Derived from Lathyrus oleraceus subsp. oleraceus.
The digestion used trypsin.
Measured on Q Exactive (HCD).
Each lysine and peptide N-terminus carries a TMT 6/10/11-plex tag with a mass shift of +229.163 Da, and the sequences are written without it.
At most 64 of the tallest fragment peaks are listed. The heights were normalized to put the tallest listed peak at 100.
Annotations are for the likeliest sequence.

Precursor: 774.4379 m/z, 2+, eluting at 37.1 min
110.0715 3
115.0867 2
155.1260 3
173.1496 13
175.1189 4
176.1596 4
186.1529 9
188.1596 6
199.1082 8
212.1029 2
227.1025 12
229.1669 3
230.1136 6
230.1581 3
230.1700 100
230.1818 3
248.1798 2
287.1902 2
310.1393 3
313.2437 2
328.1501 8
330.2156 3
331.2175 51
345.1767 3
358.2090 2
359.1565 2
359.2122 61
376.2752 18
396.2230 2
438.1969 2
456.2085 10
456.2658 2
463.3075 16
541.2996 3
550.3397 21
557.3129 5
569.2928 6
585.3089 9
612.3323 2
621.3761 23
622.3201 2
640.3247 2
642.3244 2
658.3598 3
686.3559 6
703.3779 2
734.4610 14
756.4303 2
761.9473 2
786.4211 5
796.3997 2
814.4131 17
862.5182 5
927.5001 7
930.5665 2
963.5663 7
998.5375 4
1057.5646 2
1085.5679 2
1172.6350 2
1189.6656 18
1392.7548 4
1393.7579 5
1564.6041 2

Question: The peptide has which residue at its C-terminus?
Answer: Lysine, i.e. K.

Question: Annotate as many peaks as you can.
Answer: 376.2752 [y(1)], 463.3075 [y(2)], 550.3397 [y(3)], 621.3761 [y(4)], 734.4610 [y(5)], 862.5182 [y(6)], 963.5663 [y(7)], 1189.6656 [y(9)], 359.2122 [b(1)], 456.2658 [b(2)], 585.3089 [b(3)], 686.3559 [b(4)], 814.4131 [b(5)], 927.5001 [b(6)], 998.5375 [b(7)], 1085.5679 [b(8)], 1172.6350 [y(9)-NH3], 796.3997 [b(5)-H2O], 331.2175 [a(1)], 557.3129 [a(3)], 658.3598 [a(4)], 786.4211 [a(5)], 199.1082 [internal PE-CO], 212.1029 [internal TQ-H2O], 227.1025 [internal PE], 230.1136 [internal TQ], 310.1393 [internal PET-H2O], 328.1501 [internal PET], 359.1565 [internal ETQ], 456.2085 [internal PETQ], 569.2928 [internal PETQL], 230.1700 [intact tag]

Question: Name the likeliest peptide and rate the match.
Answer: EPETQLASSK
P(correct): 99%
Next best: none

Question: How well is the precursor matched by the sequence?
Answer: +0.3 ppm, based on a calculated m/z of 774.4377.

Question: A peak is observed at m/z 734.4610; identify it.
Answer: The ion at m/z 734.4610 is y(5), corresponding to the last 5 residues (LASSK), charge 1+.